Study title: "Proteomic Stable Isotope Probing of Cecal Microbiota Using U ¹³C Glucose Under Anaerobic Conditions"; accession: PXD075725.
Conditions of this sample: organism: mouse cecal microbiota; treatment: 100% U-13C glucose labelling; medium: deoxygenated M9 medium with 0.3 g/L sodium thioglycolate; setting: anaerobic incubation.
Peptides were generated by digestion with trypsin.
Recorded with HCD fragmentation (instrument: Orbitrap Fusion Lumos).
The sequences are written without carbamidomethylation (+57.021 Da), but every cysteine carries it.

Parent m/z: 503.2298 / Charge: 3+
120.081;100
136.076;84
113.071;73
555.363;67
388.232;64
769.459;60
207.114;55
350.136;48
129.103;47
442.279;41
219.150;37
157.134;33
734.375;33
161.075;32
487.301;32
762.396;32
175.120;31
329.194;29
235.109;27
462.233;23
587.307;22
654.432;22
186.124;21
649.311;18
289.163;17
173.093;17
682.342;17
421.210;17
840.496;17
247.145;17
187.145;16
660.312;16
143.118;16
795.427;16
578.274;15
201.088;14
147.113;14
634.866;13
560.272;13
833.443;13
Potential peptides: {"GMAENGDVFFQHR": "confident"}
Chemical formula: C65H94N20O20S; Calculated monoisotopic mass: 1506.6674 Da; Precursor mass error: +0.1 ppm; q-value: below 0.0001; Neutral mass: 1506.668 Da
Annotation: 120.081 = imm. F, 161.075 = a2, 175.120 = y1, 560.272 = y9 2+, 587.307 = y4, 660.312 = y11 2+, 734.375 = y5, 833.443 = y6